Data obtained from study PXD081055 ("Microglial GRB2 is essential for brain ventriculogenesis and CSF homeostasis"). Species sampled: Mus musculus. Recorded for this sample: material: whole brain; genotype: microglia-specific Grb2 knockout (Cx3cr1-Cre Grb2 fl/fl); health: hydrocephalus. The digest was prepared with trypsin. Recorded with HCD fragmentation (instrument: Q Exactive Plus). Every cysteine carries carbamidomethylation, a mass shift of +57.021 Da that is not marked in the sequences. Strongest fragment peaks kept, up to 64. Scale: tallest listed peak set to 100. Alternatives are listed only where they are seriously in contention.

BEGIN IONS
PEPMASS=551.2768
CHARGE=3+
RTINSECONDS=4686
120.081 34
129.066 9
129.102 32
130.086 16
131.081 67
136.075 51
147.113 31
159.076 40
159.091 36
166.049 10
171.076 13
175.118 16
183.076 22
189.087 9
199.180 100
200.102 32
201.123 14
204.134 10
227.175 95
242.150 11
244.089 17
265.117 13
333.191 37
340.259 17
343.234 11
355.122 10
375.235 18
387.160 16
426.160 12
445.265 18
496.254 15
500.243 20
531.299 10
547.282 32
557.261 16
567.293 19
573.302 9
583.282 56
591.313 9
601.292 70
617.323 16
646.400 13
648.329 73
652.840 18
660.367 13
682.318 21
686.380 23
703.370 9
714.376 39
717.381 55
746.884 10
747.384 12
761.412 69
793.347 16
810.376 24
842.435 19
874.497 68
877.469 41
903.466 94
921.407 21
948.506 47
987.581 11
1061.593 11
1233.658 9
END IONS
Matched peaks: 147.11 = y1 | 333.19 = y2 | 496.25 = y3 | 567.29 = y4 | 682.32 = y5 | 810.38 = y6 | 387.16 = b3 | 500.24 = b4 | 601.29 = b5 | 714.38 = b6 | 842.44 = b7 | 129.10 = y1-H2O | 130.09 = y1-NH3 | 793.35 = y6-NH3 | 921.41 = y7-NH3 | 583.28 = b5-H2O | 573.30 = a5 | 686.38 = a6 | 136.08 = imm(Y) | 159.09 = imm(W)
Proposed peptides:
#1 DRDITLQQDAYWK (prob. 99%)
Theoretical neutral mass: 1650.8002 Da
Explained intensity: 32%
Bonds covered: 10 of 12
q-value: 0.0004
Source protein: Microtubule-associated protein 1A (Map1a, Q9QYR6)
Species: Mus musculus
Precursor neutral mass: 1650.809 Da
Stretches of unproven order: D1-D3
Likely also present: LLIIGNSSVGK (2+), giving 204.13 = y2 | 227.18 = b2 | 340.26 = b3 | 648.33 = y7 | 761.41 = y8 | 874.50 = y9 | 987.58 = y10